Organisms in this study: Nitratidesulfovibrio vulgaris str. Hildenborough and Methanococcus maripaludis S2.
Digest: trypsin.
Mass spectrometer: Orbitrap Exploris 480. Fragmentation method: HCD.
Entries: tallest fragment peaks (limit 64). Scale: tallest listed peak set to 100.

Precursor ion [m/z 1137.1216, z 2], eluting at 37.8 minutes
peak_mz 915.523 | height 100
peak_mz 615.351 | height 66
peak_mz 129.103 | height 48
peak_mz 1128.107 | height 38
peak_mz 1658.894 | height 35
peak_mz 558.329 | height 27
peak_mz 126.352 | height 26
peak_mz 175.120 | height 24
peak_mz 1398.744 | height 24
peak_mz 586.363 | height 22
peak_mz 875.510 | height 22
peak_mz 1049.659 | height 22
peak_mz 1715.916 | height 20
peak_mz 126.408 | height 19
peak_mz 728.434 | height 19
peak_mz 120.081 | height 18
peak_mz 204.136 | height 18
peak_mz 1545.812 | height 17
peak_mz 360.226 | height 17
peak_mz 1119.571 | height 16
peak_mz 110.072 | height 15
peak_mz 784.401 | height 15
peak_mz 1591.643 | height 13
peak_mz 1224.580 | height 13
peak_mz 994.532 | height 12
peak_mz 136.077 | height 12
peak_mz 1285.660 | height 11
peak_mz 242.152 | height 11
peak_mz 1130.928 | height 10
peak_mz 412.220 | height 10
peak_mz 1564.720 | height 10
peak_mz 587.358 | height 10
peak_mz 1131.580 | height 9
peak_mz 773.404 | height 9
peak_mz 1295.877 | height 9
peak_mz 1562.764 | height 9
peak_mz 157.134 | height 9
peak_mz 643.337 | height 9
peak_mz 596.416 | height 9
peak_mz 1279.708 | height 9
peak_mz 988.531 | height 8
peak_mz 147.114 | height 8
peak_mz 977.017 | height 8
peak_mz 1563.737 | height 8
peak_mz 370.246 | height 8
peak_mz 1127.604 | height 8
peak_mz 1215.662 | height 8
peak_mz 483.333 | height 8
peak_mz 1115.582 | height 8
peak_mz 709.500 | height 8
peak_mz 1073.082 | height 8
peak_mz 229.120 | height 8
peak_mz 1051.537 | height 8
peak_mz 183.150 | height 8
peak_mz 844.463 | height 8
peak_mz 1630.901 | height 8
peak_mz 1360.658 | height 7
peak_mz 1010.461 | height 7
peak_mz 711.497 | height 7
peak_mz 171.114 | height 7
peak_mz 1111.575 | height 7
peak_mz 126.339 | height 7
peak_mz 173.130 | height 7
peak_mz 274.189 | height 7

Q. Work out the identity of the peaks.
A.
imm F: 120.08
y1-H2O: 129.10
y1: 147.11
int. GL: 171.11
y2: 204.14
b3: 242.15
y4: 360.23
int. PTGVG: 412.22
y6: 558.33
y7: 615.35
b13 2+: 643.34
y8: 728.43
b15 2+: 773.40
b8: 784.40
y9: 875.51
y18 2+: 915.52
b20-H2O 2+: 977.02
b10: 994.53
y21 2+: 1073.08
precursor-H2O 2+: 1128.11
y13: 1279.71
b13: 1285.66
b14: 1398.74
b15: 1545.81
a16: 1630.90
b16: 1658.89
b17: 1715.92

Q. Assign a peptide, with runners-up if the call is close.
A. AGLSDPSRPIGSFIFLGPTGVGK 99%

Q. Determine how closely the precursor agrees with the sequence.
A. Expected m/z 1137.1181; deviation +3.1 ppm.

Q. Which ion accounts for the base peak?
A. For m/z 915.523, the assignment is y18 2+: the last 18 residues (PSRPIGSFIFLGPTGVGK), charge 2+.

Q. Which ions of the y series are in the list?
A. y1, y2, y4, y6, y7, y8, y9, y13, y18 and y21.